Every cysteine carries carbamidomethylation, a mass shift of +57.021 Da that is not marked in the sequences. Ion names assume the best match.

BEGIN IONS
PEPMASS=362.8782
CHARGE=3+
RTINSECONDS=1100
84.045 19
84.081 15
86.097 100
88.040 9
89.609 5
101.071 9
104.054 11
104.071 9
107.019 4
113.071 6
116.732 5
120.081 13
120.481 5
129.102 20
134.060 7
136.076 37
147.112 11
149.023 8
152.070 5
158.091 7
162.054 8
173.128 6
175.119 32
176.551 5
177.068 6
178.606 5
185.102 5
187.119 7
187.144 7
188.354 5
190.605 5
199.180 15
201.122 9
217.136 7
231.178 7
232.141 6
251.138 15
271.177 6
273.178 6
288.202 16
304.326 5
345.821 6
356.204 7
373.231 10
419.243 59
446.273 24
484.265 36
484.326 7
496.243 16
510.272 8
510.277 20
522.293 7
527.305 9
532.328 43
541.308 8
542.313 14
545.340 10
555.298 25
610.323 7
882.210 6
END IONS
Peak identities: {"y1": 175.119, "y2": 288.202, "y3": 419.243, "y4": 532.328, "b3": 356.204, "b3²⁺": 178.606, "b4": 484.265, "b5": 555.298, "y1-NH3": 158.091, "y2-NH3": 271.177, "a5": 527.305, "Q-NH3 immonium": 84.045, "L/I immonium": 86.097, "Q immonium": 101.071, "M immonium": 104.054}
Putative IDs:
1. ARQQALMLR - 99%
Modified residues: none; Formula: C45H83N17O12S; Theoretical neutral mass: 1085.6128 Da; Precursor neutral mass: 1085.613 Da

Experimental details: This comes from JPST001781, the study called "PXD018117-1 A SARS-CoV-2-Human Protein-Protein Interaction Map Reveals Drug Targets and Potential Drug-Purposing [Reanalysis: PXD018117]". Enzyme: trypsin. What were the spectra measured on? Q Exactive Plus.